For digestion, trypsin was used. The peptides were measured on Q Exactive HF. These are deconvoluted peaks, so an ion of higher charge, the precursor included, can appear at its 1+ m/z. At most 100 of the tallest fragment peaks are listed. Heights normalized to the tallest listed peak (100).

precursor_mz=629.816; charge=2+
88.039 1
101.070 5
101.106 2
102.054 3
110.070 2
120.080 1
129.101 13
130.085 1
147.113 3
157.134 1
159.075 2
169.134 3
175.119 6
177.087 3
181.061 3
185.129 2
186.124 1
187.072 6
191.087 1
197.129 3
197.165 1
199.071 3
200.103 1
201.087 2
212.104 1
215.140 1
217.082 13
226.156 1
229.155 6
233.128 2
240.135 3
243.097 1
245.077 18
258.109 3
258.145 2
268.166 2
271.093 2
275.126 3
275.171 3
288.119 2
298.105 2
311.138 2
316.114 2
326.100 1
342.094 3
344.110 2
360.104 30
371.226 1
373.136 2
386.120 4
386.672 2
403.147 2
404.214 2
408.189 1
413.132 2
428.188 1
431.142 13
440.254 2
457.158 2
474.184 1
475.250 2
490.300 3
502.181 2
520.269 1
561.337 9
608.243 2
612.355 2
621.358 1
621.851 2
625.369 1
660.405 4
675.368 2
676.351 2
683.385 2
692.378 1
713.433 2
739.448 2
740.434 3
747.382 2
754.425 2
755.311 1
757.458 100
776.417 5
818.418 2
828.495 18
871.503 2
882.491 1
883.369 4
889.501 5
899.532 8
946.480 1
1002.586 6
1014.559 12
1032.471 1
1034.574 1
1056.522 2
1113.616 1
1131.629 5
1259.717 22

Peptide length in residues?
The peptide has 12 residues.

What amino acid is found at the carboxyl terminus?
The residue is arginine (R).

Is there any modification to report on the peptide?
No.

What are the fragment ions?
175.12 → y1 +R
490.30 → y4 +TTL
561.34 → y5 +A
660.41 → y6 +V
757.46 → y7 +P
828.50 → y8 +A
899.53 → y9 +A
1014.56 → y10 +D
245.08 → b2 +DE
360.10 → b3 +D
431.14 → b4 +A
502.18 → b5 +A
739.45 → y7-H2O
740.43 → y7-NH3
342.09 → b3-H2O
413.13 → b4-H2O
88.04 → a1
217.08 → a2
403.15 → a4
474.18 → a5
169.13 → PV-CO internal
187.07 → DA internal
197.13 → PV internal
215.14 → TL internal
240.14 → AAP internal
258.11 → DAA internal
268.17 → APV internal
298.11 → EDA-H2O internal
316.11 → EDA internal
102.05 → Imm-E

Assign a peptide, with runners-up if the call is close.
DEDAAPVATTLR, very high

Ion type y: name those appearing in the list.
y1, y4, y5, y6, y7, y8, y9 and y10.